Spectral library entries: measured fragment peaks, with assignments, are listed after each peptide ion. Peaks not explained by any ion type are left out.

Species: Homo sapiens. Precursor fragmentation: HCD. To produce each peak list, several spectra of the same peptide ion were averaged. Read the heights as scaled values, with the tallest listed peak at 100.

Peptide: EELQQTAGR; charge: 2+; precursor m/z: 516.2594
picco 84.0451: 18 = E-18 immonium
picco 86.0971: 100 = L/I immonium
picco 101.0713: 13 = Q immonium
picco 102.0556: 20 = a1
picco 175.1192: 27 = y1
picco 231.0978: 21 = a2
picco 232.1407: 18 = y2
picco 242.1497: 19 = LQ internal
picco 259.0927: 33 = b2
picco 303.1771: 16 = y3
picco 404.2255: 47 = y4
picco 532.2844: 53 = y5
picco 643.3155: 17 = y6-17
picco 660.3439: 42 = y6
picco 773.4304: 14 = y7
Match confidence: 0.99

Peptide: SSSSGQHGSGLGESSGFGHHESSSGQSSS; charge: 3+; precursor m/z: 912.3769
picco 120.0809: 13 = F immonium
picco 145.0607: 9 = SG internal
picco 147.0763: 47 = a2
picco 157.0607: 39 = b2-18
picco 175.0713: 100 = b2
picco 186.0873: 15 = GQ internal
picco 187.0712: 10 = GE internal
picco 193.0819: 44 = y2
picco 198.0872: 11 = QS-18 internal
picco 216.0977: 8 = QS internal
picco 244.0927: 55 = b3-18
picco 255.1086: 8 = SGQ-18 internal
picco 262.1033: 17 = b3
picco 267.1086: 11 = HE internal
picco 273.1192: 17 = SGQ internal
picco 280.1139: 16 = y3
picco 331.1245: 8 = b4-18
picco 360.1509: 12 = SSGQ internal
picco 390.1615: 8 = y4-18
picco 447.1829: 9 = y5-18
picco 479.2220: 11 = FGHH internal
picco 516.2056: 8 = b6-18
picco 534.2159: 10 = b6
picco 586.2499: 7 = b13^2+
picco 643.2773: 22 = a7
picco 653.2627: 11 = b7-18
picco 671.2737: 37 = b7
picco 728.2948: 17 = b8
picco 797.3239: 6 = b9-18
picco 815.3263: 18 = b9
picco 854.3483: 8 = y27^3+
picco 872.3567: 31 = b10
picco 906.3807: 12 = precursor-18^3+
picco 940.8971: 15 = b20^2+
picco 957.4415: 8 = a11
picco 985.4324: 32 = b11
picco 996.4147: 13 = b21-18^2+
picco 1005.4198: 28 = b21^2+
picco 1025.4211: 6 = b12-17
picco 1039.9320: 14 = b22-18^2+
picco 1042.4510: 19 = b12
picco 1048.9371: 14 = b22^2+
picco 1083.4476: 15 = b23-18^2+
picco 1092.4507: 9 = b23^2+
picco 1126.9626: 13 = b24-18^2+
picco 1155.4747: 24 = b25-18^2+
picco 1164.4799: 27 = b25^2+
picco 1171.4967: 28 = b13
picco 1186.4767: 7 = y12
picco 1219.5093: 8 = b26-18^2+
picco 1220.0035: 13 = b26-17^2+
picco 1228.5118: 26 = b26^2+
picco 1258.5302: 10 = b14
picco 1263.0245: 7 = b27-18^2+
picco 1402.5874: 8 = b16
picco 1549.6582: 7 = b17
picco 1606.6689: 8 = b18
picco 1743.7354: 10 = b19
Match confidence: 0.99

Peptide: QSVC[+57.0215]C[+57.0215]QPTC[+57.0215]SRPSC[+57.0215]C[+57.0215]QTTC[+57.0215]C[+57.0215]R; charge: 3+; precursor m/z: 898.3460
picco 101.0709: 6 = a1
picco 112.0869: 2 = R-17 immonium
picco 133.0429: 26 = C(cam) immonium
picco 175.1188: 9 = y1
picco 188.1029: 7 = a2
picco 198.0871: 15 = b2-18
picco 199.0712: 3 = b2-17
picco 216.0978: 12 = b2
picco 232.1114: 2 = VC[+57.0215]-28 internal
picco 260.1063: 4 = VC[+57.0215] internal
picco 289.0965: 10 = C[+57.0215]Q internal
picco 297.1557: 13 = b3-18
picco 298.1398: 7 = b3-17
picco 315.1664: 15 = b3
picco 318.1232: 4 = y2-17
picco 321.0686: 10 = C[+57.0215]C[+57.0215] internal
picco 329.1281: 1 = SVC[+57.0215]-18 internal
picco 335.1497: 9 = y2
picco 347.1394: 1 = SVC[+57.0215] internal
picco 449.1273: 11 = C[+57.0215]C[+57.0215]Q internal
picco 457.1868: 5 = b4-18
picco 458.1709: 9 = b4-17
picco 475.1972: 5 = b4
picco 478.1541: 2 = y3-17
picco 495.1811: 3 = y3
picco 596.2283: 3 = y4
picco 602.2727: 4 = PTC[+57.0215]SR internal
picco 635.2291: 1 = b5
picco 665.2453: 2 = y10^2+
picco 697.2762: 4 = y5
picco 743.2945: 3 = y11^2+
picco 745.2765: 3 = b6-18
picco 786.8106: 6 = y12^2+
picco 787.3117: 6 = y12^2+ 13C
picco 825.3331: 2 = y6
picco 866.8267: 7 = y13^2+
picco 892.3429: 23 = precursor-18^3+
picco 917.3486: 6 = y14^2+
picco 944.3632: 4 = b8-17
picco 956.8708: 4 = y15-18^2+
picco 957.3665: 11 = y15-17^2+
picco 965.8761: 100 = y15^2+
picco 985.3685: 2 = y7
picco 1020.9017: 2 = y16-18^2+
picco 1021.3941: 11 = y16-17^2+
picco 1029.9050: 16 = y16^2+
picco 1101.4089: 4 = y17-17^2+
picco 1109.9200: 23 = y17^2+
picco 1181.4253: 4 = y18-17^2+
picco 1189.9352: 27 = y18^2+
picco 1239.4691: 11 = y19^2+
picco 1282.9856: 4 = y20^2+
picco 1329.4806: 11 = y10
Match confidence: 0.99

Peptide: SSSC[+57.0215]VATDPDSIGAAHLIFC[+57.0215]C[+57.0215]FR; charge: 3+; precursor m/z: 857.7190
picco 120.0808: 19 = F immonium
picco 133.0427: 26 = C(cam) immonium
picco 147.0760: 6 = a2
picco 157.0604: 8 = b2-18
picco 175.0714: 27 = b2
picco 175.1186: 21 = y1
picco 244.0922: 17 = b3-18
picco 300.1208: 33 = PDS internal
picco 313.1145: 30 = y4-17^2+
picco 404.1248: 28 = b4-18
picco 422.1326: 10 = b4
picco 642.2522: 15 = y4
picco 776.3849: 22 = y13^2+
picco 776.8827: 34 = y13^2+ 13C
picco 789.3161: 54 = y5
picco 882.4244: 100 = y15^2+
picco 902.4043: 58 = y6
picco 1015.4832: 45 = y7
picco 1025.9823: 15 = y18^2+
picco 1152.5468: 69 = y8
picco 1223.5793: 37 = y9
picco 1351.6464: 96 = y11
Match confidence: 0.99

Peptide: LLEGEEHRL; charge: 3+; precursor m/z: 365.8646
picco 102.0552: 39 = E immonium
picco 110.0715: 19 = H immonium
picco 112.0871: 6 = R-17 immonium
picco 132.1021: 2 = y1
picco 159.0766: 13 = EG-28 internal
picco 169.0610: 19 = EG-18 internal
picco 187.0716: 15 = EG internal
picco 199.1807: 63 = a2
picco 213.1348: 17 = y3^2+
picco 215.1393: 57 = LE-28 internal
picco 227.1757: 8 = b2
picco 241.0823: 7 = EE-18 internal
picco 243.1342: 19 = LE internal
picco 249.0986: 5 = EH-18 internal
picco 259.0929: 2 = EE internal
picco 267.1092: 4 = EH internal
picco 268.6510: 21 = y4-18^2+
picco 271.1768: 7 = y2-17
picco 277.6563: 6 = y4^2+
picco 288.2034: 43 = y2
picco 294.1677: 8 = HR internal
picco 298.1038: 10 = EGE-18 internal
picco 300.1559: 4 = LEG internal
picco 316.1144: 4 = EGE internal
picco 333.1723: 17 = y5-18^2+
picco 342.1777: 3 = y5^2+
picco 361.6834: 3 = y6-18^2+
picco 370.6884: 27 = y6^2+
picco 405.1997: 2 = EHR-18 internal
picco 408.2359: 8 = y3-17
picco 423.2106: 7 = EHR internal
picco 425.2625: 89 = y3
picco 426.2046: 60 = y7-18^2+
picco 435.2100: 10 = y7^2+
picco 453.1730: 3 = GEEH internal
picco 473.7414: 3 = b8-18^2+
picco 491.7523: 3 = y8^2+
picco 536.2945: 14 = y4-18
picco 552.2540: 2 = EEHR internal
picco 554.3053: 50 = y4
picco 665.3379: 4 = y5-18
picco 683.3481: 15 = y5
picco 722.3595: 4 = y6-18
picco 723.3453: 7 = y6-17
picco 740.3697: 100 = y6
picco 851.4018: 8 = y7-18
picco 869.4123: 36 = y7
Match confidence: 0.99